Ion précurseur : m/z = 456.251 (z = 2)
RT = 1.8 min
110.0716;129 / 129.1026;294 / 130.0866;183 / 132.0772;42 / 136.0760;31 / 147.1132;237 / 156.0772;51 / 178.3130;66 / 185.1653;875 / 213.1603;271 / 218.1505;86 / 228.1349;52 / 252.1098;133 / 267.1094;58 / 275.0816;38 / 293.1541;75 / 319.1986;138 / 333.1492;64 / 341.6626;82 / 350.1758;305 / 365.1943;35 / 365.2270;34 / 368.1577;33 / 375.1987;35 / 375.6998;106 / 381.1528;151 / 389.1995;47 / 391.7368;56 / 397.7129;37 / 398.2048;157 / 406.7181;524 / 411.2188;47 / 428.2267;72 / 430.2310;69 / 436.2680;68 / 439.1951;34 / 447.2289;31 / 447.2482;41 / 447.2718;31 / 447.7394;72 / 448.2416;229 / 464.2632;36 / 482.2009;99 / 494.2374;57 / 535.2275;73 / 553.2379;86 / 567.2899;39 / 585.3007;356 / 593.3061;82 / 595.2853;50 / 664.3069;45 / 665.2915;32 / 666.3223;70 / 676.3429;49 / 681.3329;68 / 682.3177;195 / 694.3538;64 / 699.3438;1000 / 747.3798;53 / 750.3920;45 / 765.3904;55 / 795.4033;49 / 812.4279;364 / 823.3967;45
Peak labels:
y1+: 147.1132
y2+: 218.1505
y3+: 319.1986
y4+: 448.2416
y5+: 585.3007
y5++: 293.1541
y6+: 699.3438
y6++: 350.1758
y7+: 812.4279
y7++: 406.7181
b2+: 213.1603
b4+: 464.2632
b5+: 593.3061
b6+: 694.3538
b7+: 765.3904
y1-H2O+: 129.1026
y1-NH3+: 130.0866
y4-H2O+: 430.2310
y5-H2O+: 567.2899
y6-H2O+: 681.3329
y6-NH3+: 682.3177
y6-NH3++: 341.6626
y7-NH3+: 795.4033
y7-H2O++: 397.7129
y7-NH3++: 398.2048
b6-H2O+: 676.3429
b7-H2O+: 747.3798
a2+: 185.1653
a4+: 436.2680
p-H2O++: 447.2482
p-NH3++: 447.7394
LN internal: 228.1349
NH internal: 252.1098
HE internal: 267.1094
LNH internal: 365.1943
HET internal: 368.1577
NHE internal: 381.1528
HETA internal: 439.1951
NHET internal: 482.2009
LNHE internal: 494.2374
imm(H): 110.0716
Proposed sequence: VLNHETAK
Chance of being right: 99%
Mods: none; Elemental formula: C39H66N12O13; Matched intensity: 85%; Backbone bonds with an ion: 7 of 7; Precursor neutral mass: 910.487 Da; Peptide ends: one end was not made by the enzyme

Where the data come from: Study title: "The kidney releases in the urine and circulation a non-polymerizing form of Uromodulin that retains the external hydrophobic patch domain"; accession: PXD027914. Species sampled: Homo sapiens. The sample: method: Orbitrap Fusion Lumos, chymotrypsin digest, EThcD. The digest was prepared with chymotrypsin. Fragmentation: HCD.